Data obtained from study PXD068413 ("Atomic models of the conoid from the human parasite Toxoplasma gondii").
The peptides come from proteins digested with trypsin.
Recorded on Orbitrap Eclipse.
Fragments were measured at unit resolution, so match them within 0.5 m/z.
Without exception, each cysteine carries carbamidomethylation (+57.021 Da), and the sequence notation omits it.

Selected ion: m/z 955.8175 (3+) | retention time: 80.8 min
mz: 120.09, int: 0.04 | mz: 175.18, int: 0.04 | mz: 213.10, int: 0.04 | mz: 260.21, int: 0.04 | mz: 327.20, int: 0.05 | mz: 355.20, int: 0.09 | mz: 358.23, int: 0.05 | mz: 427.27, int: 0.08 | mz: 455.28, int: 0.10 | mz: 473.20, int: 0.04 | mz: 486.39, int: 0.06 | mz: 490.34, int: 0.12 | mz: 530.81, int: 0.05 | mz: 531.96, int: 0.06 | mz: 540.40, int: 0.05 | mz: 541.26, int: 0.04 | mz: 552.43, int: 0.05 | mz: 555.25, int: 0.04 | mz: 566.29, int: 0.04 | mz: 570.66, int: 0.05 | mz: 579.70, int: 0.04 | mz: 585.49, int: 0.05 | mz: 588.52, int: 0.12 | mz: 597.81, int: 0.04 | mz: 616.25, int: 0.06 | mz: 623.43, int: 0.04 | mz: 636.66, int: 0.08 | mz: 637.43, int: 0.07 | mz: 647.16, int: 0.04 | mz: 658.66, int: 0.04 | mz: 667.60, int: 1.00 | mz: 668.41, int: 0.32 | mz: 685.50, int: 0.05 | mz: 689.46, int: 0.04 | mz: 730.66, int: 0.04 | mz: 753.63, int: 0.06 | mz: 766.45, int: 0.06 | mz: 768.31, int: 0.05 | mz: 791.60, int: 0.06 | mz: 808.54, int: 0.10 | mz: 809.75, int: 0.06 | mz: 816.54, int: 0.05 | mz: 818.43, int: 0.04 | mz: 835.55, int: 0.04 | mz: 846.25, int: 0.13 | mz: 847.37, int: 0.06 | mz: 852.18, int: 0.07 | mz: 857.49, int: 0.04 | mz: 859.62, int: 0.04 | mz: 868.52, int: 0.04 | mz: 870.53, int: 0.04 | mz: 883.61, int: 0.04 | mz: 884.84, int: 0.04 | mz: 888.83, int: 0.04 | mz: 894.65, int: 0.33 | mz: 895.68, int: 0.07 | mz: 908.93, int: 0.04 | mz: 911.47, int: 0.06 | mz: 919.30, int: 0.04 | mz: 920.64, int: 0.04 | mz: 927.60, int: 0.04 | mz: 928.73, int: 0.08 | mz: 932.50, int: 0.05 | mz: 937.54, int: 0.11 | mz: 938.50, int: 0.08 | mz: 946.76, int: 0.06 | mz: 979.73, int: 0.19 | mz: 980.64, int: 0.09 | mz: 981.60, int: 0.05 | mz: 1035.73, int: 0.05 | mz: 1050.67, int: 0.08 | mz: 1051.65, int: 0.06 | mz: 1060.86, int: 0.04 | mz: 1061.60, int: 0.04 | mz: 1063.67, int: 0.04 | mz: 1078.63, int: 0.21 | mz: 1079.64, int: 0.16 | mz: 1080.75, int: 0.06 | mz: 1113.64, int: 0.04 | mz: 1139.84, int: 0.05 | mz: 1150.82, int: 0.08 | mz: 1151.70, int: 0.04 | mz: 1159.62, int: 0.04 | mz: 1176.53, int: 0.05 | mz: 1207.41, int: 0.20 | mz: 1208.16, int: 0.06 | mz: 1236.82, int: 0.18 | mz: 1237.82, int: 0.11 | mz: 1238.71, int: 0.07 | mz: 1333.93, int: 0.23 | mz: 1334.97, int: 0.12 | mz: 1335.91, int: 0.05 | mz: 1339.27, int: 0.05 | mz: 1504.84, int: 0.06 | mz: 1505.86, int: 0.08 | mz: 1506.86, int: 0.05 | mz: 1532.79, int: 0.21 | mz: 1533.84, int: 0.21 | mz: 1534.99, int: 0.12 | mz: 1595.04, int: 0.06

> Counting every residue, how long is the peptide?
25 residues.

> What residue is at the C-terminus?
Arginine, i.e. R.

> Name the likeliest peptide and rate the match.
QAERPGEYFPPPYPPCPPTVVTPLR
Conf.: 99%
Competing matches: none found

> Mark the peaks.
175.18	y(1)
486.39	y(4)
490.34	y(9)²⁺
585.49	y(5)
588.52	b(10)²⁺
667.60	y(12)²⁺
685.50	b(12)²⁺
846.25	y(15)²⁺
894.65	y(16)²⁺
979.73	y(9)
980.64	y(9) 13C
1061.60	b(9)-NH3
1078.63	b(9)
1079.64	b(9) 13C
1139.84	y(10)
1236.82	y(11)
1237.82	y(11) 13C
1333.93	y(12) or y(23)²⁺
1532.79	b(13)
1533.84	b(13) 13C

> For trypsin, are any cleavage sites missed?
No, none.

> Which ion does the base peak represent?
The signal at m/z 667.60 corresponds to y(12)²⁺, namely the last 12 residues (PPCPPTVVTPLR), charge 2+.

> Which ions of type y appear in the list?
y1, y4, y5, y9, y10, y11, y12, y15 and y16.